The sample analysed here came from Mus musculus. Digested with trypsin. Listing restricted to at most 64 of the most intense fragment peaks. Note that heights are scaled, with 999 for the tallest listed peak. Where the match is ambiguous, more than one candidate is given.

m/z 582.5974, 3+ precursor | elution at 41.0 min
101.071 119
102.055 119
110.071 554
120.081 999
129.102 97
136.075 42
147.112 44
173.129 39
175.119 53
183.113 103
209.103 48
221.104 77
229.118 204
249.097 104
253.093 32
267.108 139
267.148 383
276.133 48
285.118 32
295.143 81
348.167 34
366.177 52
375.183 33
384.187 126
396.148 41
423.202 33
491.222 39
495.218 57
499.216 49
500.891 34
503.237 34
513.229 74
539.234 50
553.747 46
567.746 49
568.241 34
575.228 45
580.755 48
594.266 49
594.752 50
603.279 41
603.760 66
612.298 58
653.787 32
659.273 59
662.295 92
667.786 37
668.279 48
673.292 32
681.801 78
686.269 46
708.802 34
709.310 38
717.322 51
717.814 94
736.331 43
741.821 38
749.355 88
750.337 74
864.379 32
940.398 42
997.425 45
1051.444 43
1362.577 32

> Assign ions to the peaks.
immonium Q 101.071, immonium E 102.055, immonium H 110.071, immonium F 120.081, int(HA) 209.103, y2-H2O 229.118, int(EH-H2O) 249.097, int(HN[Deamidated]) 253.093, int(EH) 267.108, a2 267.148, int(FQ) 276.133, b2 295.143, y3-H2O 366.177, y6++ 375.183, y3 384.187, int(EHE) 396.148, b3 423.202, y4-H2O 495.218, b8++ 499.216, int(HVEH) 503.237, y4 513.229, b9++ 567.746, y5 612.298, y11-NH3++ 653.787, y11++ 662.295, b11-NH3++ 673.292, b11++ 681.801, y12-H2O++ 717.322, y12-NH3++ 717.814, b12-NH3++ 741.821, y6 749.355, b12++ 750.337, y7 864.379, b8 997.425

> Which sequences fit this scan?
FFQHANHN[Deamidated]HVEHEV
Confidence: strong, 95%

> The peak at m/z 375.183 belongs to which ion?
m/z 375.183, ion y6++, the last 6 residues (HVEHEV), charge 2+.

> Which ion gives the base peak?
What appears at m/z 120.081 is immonium F, namely the immonium ion of phenylalanine.

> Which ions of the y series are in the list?
y3, y4, y5, y6, y7 and y11.